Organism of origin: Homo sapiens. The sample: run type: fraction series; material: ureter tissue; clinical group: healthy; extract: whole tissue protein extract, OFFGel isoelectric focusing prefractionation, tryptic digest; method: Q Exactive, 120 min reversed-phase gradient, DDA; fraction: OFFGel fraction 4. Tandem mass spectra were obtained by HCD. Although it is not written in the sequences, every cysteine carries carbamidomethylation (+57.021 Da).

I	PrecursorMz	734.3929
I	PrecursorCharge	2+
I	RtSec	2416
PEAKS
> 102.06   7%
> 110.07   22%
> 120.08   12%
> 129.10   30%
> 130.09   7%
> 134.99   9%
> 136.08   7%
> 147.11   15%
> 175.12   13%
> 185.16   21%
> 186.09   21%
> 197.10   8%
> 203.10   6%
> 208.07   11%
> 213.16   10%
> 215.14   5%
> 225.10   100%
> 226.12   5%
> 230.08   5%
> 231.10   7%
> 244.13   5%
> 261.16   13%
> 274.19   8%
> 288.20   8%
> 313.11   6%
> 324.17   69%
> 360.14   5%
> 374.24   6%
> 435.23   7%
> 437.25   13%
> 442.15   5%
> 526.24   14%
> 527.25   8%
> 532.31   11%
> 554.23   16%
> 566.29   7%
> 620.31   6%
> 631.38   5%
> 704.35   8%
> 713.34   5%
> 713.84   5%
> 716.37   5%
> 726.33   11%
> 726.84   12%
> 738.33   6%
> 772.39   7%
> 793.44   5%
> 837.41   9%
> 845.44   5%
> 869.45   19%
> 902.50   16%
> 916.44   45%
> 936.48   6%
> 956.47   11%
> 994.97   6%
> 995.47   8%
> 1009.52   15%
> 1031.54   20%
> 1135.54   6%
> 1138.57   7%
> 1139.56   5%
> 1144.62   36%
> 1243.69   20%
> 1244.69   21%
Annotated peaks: 147.11 is y1, 261.16 is y2, 374.24 is y3, 532.31 is y5, 631.38 is y6, 902.50 is y9, 1031.54 is y10, 1144.62 is y11, 1243.69 is y12, 225.10 is b2, 324.17 is b3, 437.25 is b4, 566.29 is b5, 738.33 is b7, 837.41 is b8, 936.48 is b9, 129.10 is y1-H2O, 130.09 is y1-NH3, 244.13 is y2-NH3, 197.10 is a2, 185.16 is internal-VI-CO, 213.16 is internal-VI, 102.06 is imm E, 110.07 is imm H, 1244.69 is y12 iso1
Match: SHVIEGDVVSALNK
Confidence: 0.99
Modifications: none; Elemental formula: C63H106N18O22; Mass error: -1.1 ppm; Explained intensity: 57%; Taxon: Homo sapiens; Neutral mass: 1466.771 Da